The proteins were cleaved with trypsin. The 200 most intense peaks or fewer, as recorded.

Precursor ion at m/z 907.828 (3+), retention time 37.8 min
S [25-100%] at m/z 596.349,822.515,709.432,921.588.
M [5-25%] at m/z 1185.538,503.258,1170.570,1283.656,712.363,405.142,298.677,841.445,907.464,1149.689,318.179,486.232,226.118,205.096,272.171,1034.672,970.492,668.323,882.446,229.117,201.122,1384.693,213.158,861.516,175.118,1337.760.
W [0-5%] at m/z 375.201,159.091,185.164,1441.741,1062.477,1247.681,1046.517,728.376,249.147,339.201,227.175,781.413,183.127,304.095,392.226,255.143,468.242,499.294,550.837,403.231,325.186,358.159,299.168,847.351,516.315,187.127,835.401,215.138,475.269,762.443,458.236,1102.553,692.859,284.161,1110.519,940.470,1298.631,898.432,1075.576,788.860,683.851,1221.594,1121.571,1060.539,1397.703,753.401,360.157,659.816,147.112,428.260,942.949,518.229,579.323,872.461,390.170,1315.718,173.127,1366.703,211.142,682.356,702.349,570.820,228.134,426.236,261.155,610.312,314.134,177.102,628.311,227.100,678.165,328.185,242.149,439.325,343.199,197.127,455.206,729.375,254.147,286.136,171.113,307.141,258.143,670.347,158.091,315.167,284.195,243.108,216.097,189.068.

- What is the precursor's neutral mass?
  2720.462 Da, which is the difference m/z − 1.00728 multiplied by 3.

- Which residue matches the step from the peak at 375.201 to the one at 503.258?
  Spacing 128.057 -> glutamine (Q), residue mass 128.059.

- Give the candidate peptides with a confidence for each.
  GFLGQPQLEEALTGMDLVIIPAGVPR
Assignment confidence: 99%
Alternative assignments: nothing close

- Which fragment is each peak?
  158.091 -> y1-NH3 | 171.113 -> int. LG | 175.118 -> y1 | 177.102 -> a2 | 185.164 -> int. LV-CO | 189.068 -> int. GM | 197.127 -> int. VP | 201.122 -> int. DL-CO | 205.096 -> b2 | 211.142 -> int. IP | 213.158 -> int. LV | 215.138 -> int. LT | 226.118 -> int. QP | 227.175 -> int. II | 228.134 -> int. AGV | 229.117 -> int. DL | 242.149 -> int. QL | 254.147 -> int. GVP | 255.143 -> y2-NH3 | 272.171 -> y2 | 298.677 -> y6^2 | 299.168 -> int. LGQ | 304.095 -> int. GMD | 318.179 -> b3 | 325.186 -> int. PAGV | 328.185 -> int. DLV | 339.201 -> int. PQL | 343.199 -> int. ALTG | 360.157 -> int. MDL | 375.201 -> b4 | 405.142 -> int. TGMD | 428.260 -> y4 | 439.325 -> int. LVII | 468.242 -> int. PQLE | 486.232 -> b5-NH3 | 499.294 -> y5 | 503.258 -> b5 | 579.323 -> y6-NH3 | 596.349 -> y6 | 668.323 -> int. PQLEEA | 709.432 -> y7 | 728.376 -> b7 | 729.375 -> b7 isotope | 822.515 -> y8 | 841.445 -> b8 | 921.588 -> y9 | 970.492 -> b9 | 1034.672 -> y10 | 1149.689 -> y11 | 1170.570 -> b11 | 1283.656 -> b12 | 1337.760 -> y13 | 1366.703 -> b13-H2O | 1384.693 -> b13 | 1441.741 -> b14

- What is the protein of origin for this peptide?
  Malate dehydrogenase 1, peroxisomal (PMDH1, O82399), residues 97 to 122 (other genes whose proteins hold it: 1).

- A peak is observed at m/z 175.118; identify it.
  Ion y1 is the peak at m/z 175.118: the last residue (R), charge 1+.

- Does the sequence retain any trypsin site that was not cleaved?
  No, none.